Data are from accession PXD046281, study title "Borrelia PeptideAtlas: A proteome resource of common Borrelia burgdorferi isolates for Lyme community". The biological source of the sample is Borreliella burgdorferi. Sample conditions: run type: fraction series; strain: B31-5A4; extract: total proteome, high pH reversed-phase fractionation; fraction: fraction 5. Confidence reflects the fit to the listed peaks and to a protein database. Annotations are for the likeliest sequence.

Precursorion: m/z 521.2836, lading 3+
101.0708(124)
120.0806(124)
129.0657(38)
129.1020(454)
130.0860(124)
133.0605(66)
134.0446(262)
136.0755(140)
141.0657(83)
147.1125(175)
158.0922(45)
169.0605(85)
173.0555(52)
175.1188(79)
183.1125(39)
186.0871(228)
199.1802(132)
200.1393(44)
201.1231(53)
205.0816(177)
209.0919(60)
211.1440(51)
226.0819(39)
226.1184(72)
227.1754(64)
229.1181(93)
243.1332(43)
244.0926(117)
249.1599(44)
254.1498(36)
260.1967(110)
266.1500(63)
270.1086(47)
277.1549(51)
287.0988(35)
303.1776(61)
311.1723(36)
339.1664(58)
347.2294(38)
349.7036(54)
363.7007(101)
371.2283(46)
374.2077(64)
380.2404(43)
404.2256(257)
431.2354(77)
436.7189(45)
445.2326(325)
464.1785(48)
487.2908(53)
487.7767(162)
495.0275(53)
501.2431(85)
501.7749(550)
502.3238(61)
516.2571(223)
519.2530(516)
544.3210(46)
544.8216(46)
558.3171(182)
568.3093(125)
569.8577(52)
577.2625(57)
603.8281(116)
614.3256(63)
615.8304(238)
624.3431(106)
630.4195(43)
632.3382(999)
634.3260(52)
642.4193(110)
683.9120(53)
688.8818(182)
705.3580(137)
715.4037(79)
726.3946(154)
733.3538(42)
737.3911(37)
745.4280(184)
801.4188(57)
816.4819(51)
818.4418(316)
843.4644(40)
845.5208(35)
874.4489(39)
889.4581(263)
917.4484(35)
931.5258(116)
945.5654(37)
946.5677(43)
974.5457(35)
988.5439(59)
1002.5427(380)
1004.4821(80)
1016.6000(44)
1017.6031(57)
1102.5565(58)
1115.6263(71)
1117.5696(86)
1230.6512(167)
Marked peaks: y1 +K = 147.1125; y2 +I = 260.1967; y3 +S = 347.2294; y8 = 988.5439; y9++ +F = 568.3093; y10++ +A = 603.8281; y11++ +G = 632.3382; y12++ +L = 688.8818; b2 +AN = 186.0871; y1-H2O = 129.1020; y1-NH3 = 130.0860; y7-NH3 = 843.4644; y13-NH3++ = 737.3911; b2-NH3 = 169.0605; b4-NH3 = 339.1664; a2 = 158.0922; Imm-Q = 101.0708; Imm-F = 120.0806
Matches: {"ANLGAFQN[Deamidated]RLESIK": "95%"}
Formula: C68H112N20O22
Calculated monoisotopic mass: 1560.8260 Da
Precursor error: +1.9 ppm
Bonds covered: 8 of 13
Measured neutral mass: 1560.829 Da